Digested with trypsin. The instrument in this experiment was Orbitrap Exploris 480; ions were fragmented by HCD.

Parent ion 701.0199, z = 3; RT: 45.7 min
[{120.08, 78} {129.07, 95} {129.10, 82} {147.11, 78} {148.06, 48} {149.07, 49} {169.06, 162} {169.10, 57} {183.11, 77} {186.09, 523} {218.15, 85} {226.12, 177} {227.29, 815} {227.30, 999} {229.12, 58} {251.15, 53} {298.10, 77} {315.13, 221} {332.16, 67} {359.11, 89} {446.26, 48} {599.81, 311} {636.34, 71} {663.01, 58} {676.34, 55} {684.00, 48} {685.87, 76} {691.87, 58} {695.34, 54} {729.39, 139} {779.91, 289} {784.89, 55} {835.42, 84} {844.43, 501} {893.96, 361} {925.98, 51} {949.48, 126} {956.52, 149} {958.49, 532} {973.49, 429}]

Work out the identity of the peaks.
129.10: y1-H2O
147.11: y1
169.06: b2-NH3
186.09: b2
218.15: y2
229.12: int(EV)
298.10: b3-NH3
315.13: b3
446.26: y4
636.34: y10²⁺
685.87: y11²⁺
695.34: prec-NH3³⁺
729.39: y12²⁺
779.91: y13²⁺
835.42: y14-H2O²⁺
844.43: y14²⁺
893.96: y15²⁺
949.48: y16-H2O²⁺
958.49: y16²⁺

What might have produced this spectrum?
- GQEVETSVTYYRLEEVAK (99%)

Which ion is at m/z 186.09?
At m/z 186.09 the ion is b2, which denotes the first 2 residues (GQ), charge 1+.

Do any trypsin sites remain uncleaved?
1 found, after R12.

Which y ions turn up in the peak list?
y1, y2, y4, y10, y11, y12, y13, y14, y15 and y16.